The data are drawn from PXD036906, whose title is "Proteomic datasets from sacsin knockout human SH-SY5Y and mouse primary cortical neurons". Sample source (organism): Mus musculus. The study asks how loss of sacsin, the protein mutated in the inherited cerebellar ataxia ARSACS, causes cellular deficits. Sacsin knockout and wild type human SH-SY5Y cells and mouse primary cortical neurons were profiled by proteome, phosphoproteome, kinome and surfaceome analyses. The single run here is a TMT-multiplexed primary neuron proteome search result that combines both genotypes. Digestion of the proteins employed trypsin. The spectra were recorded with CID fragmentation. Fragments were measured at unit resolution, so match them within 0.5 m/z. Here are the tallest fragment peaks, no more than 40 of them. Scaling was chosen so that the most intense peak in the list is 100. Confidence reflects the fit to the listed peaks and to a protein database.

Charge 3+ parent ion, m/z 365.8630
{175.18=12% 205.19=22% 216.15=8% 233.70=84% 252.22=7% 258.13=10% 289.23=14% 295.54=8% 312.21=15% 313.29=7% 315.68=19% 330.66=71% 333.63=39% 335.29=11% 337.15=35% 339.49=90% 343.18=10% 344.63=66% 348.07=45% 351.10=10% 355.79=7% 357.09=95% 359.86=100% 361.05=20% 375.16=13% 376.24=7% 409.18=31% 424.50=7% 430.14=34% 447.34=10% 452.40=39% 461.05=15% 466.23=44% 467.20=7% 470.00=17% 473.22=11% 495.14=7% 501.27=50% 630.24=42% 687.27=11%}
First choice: (+229.16)-AEAEGPHR - 0.99
Elemental formula: C43[13C]4H75N14[15N]O15 | Monoisotopic mass: 1094.5672 Da | Precursor error: +0.0 ppm | Intensity explained: 58% | Cleavages seen: 6 of 7 | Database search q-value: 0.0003 | Protein match: Ribosomal RNA processing protein 36 homolog (Rrp36, Q3UFY0) | Organism: Mus musculus | Neutral mass: 1094.567 Da
Ion assignments:
{175.18=12% [y1] 205.19=22% [y3++] 216.15=8% [unknown] 233.70=84% [y4++] 252.22=7% [unknown] 258.13=10% [unknown] 289.23=14% [y5-H2O++] 295.54=8% [unknown] 312.21=15% [y2] 313.29=7% [unknown] 315.68=19% [b4++] 330.66=71% [unknown] 333.63=39% [y6++] 335.29=11% [b5-H2O++] 337.15=35% [unknown] 339.49=90% [unknown] 343.18=10% [unknown] 344.63=66% [b5++] 348.07=45% [unknown] 351.10=10% [unknown] 355.79=7% [unknown] 357.09=95% [unknown] 359.86=100% [precursor-H2O+++] 361.05=20% [unknown] 375.16=13% [unknown] 376.24=7% [unknown] 409.18=31% [y3] 424.50=7% [unknown] 430.14=34% [b2] 447.34=10% [unknown] 452.40=39% [b7-H2O++] 461.05=15% [b7++] 466.23=44% [y4] 467.20=7% [y4 13C] 470.00=17% [unknown] 473.22=11% [a3] 495.14=7% [unknown] 501.27=50% [b3] 630.24=42% [b4] 687.27=11% [b5]}